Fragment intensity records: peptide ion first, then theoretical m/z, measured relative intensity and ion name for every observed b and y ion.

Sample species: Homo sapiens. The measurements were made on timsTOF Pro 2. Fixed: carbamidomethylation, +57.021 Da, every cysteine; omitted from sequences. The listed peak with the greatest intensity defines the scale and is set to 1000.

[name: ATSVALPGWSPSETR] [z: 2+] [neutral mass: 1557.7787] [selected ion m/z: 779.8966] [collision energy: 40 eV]
# m/z,norm. int.,annotation
359.19,685,b4
430.23,820,b5
543.31,432,b6
589.29,450,y5
640.37,703,b7
676.33,423,y6
697.39,378,b8
862.41,171,y7
919.43,604,y8
1016.48,1000,y9
1129.56,739,y10
1200.60,396,y11
$$$$

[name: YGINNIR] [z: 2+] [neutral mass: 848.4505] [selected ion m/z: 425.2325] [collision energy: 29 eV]
# m/z,norm. int.,annotation
221.09,70,b2
288.20,146,y2
334.18,65,b3
402.25,290,y3
448.22,19,b4
516.29,505,y4
629.37,490,y5
686.39,1000,y6
$$$$

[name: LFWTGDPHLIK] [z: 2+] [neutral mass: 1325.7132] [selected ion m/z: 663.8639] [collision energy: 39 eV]
# m/z,norm. int.,annotation
373.28,466,y3
447.24,345,b3
510.34,161,y4
548.29,316,b4
607.39,764,y5
722.42,512,y6
779.44,1000,y7
880.49,621,y8
954.45,132,b8
1066.57,529,y9
1067.53,281,b9
1213.64,408,y10
$$$$

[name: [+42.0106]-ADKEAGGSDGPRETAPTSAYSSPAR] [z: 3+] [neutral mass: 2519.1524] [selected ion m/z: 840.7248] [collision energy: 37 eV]
# m/z,norm. int.,annotation
486.22,402,b4
557.26,1000,b5
614.28,385,b6
680.34,85,y6
742.83,880,b15²⁺
824.41,718,y16²⁺
841.88,291,b17²⁺
873.36,547,b9
881.92,829,y17²⁺
982.46,778,y20²⁺
1017.98,701,y21²⁺
1036.51,590,y10
1082.50,496,y22²⁺
1107.54,77,y11
$$$$

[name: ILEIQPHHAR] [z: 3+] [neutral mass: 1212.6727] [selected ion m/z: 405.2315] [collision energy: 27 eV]
# m/z,norm. int.,annotation
373.20,791,y6²⁺
383.21,1000,y3
494.26,791,y8²⁺
520.27,814,y4
550.80,736,y9²⁺
617.33,822,y5
694.41,837,b6
745.39,496,y6
858.47,520,y7
987.51,682,y8
$$$$

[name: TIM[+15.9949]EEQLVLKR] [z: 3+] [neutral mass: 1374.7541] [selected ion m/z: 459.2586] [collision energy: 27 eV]
# m/z,norm. int.,annotation
314.73,871,y5²⁺
362.17,348,b3
416.30,871,y3
443.28,723,y7²⁺
507.80,587,y8²⁺
515.37,252,y4
581.32,1000,y9²⁺
601.33,348,b10²⁺
620.26,116,b5
628.45,484,y5
637.86,671,y10²⁺
756.51,258,y6
861.40,258,b7
885.55,471,y7
1014.59,536,y8
$$$$